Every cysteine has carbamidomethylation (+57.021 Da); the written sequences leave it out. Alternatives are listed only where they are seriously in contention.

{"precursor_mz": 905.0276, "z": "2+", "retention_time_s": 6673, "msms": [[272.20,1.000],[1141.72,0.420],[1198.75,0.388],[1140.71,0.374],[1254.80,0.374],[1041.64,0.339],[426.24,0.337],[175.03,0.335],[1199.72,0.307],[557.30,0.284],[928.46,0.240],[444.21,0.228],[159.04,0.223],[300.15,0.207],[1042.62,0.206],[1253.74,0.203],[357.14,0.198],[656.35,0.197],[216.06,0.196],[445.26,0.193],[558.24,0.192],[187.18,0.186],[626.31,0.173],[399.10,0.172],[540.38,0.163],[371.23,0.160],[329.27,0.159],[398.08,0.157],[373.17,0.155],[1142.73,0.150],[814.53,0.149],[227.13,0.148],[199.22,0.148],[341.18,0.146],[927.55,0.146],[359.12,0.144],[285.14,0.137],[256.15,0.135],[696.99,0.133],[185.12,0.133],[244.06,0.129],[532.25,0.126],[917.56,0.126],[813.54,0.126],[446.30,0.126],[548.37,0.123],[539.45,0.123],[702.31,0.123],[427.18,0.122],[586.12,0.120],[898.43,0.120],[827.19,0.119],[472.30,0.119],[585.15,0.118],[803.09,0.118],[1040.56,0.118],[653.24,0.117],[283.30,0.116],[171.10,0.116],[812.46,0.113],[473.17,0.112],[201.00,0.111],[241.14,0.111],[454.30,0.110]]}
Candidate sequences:
1) SGALDIIVIDSVAALVPR - 99%
Theoretical neutral mass: 1808.0407 Da
Matched intensity: 31%
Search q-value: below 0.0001
Protein match: Protein RecA (recA, Q59560)
Ions assigned: y2 (272.20); b13 (1254.80); b5-H2O (426.24); y1 (175.03); b6 (557.30); b5 (444.21); b3 (216.06); y6 (626.31); y3 (371.23); b4 (329.27); y9 (927.55); b5-H2O 13C (427.18); y10 (1040.56); y8 (812.46)

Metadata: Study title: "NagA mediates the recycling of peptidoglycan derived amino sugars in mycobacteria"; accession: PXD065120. The analysed material came from Mycolicibacterium smegmatis. Sample details: material: whole cells; medium: Middlebrook 7H9; time: mid-exponential phase (OD600 0.8); genotype: wild type. Protein digestion was performed with trypsin. Tandem mass spectra were obtained on Orbitrap Fusion. Low-resolution MS/MS; allow 0.5 m/z on fragment masses.